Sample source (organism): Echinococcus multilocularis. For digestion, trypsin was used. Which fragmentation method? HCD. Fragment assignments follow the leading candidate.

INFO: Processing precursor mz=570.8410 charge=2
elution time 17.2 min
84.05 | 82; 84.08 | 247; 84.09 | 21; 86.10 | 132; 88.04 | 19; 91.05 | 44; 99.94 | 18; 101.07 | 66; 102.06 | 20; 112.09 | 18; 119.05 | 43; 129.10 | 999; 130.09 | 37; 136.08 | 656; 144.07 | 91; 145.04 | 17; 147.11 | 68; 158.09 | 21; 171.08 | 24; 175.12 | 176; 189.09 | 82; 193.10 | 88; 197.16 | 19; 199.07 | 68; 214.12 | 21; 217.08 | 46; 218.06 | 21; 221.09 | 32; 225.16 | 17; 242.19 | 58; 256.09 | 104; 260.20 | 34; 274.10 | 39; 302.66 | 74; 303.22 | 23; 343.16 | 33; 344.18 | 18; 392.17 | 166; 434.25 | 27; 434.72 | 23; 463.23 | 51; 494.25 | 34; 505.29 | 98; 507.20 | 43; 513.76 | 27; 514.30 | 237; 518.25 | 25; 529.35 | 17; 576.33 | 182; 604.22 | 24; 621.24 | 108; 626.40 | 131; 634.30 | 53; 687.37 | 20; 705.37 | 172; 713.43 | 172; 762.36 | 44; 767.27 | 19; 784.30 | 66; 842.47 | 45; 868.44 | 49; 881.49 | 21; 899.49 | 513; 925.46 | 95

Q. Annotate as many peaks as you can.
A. 175.12 y1; 529.35 y5; 626.40 y6; 713.43 y7; 842.47 y8; 899.49 y9; 514.30 y10^2+; 242.19 b2; 158.09 y1-17; 881.49 y9-18; 505.29 y10-18^2+; 225.16 b2-17; 84.05 E-18 immonium; 84.08 K-17 immonium; 86.10 L/I immonium; 102.06 E immonium; 112.09 R-17 immonium

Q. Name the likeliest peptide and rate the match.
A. IKGESPVIAAR
Posterior probability: 0.99
Probably co-isolated: DTGYEAAMKR, charge 2, m/z 571.27; its peaks: 217.08 b2; 274.10 b3; 434.25 y3; 576.33 y5; 705.37 y6; 868.44 y7; 925.46 y8